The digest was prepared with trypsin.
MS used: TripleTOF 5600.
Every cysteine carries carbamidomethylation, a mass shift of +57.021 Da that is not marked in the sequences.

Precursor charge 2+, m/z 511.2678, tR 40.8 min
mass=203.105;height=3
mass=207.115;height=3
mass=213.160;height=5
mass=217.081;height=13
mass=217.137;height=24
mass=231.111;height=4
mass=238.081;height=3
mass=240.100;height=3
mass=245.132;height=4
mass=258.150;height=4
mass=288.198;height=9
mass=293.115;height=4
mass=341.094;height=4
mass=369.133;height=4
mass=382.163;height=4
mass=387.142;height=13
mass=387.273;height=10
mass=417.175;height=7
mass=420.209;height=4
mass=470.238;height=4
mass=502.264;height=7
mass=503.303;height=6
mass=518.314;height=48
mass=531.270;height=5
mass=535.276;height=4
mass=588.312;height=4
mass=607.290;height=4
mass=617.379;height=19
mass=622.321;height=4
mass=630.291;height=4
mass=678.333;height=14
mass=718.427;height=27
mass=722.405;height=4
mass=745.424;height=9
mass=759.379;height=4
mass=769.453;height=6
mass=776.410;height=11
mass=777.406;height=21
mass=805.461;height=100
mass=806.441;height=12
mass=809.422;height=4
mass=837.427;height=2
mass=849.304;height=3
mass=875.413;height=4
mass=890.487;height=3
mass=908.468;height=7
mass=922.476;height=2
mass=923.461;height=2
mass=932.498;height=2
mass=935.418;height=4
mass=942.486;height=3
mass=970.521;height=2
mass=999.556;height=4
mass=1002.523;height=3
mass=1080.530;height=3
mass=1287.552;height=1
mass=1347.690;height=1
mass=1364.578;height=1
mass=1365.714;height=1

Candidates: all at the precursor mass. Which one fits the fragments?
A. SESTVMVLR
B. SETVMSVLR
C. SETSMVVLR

(A)

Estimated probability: 0.99
Fragment assignments: 213.16 int. VL; 217.08 b(2); 288.20 y(2); 387.27 y(3); 502.26 parent-H2O^2; 518.31 y(4); 617.38 y(5); 718.43 y(6); 805.46 y(7)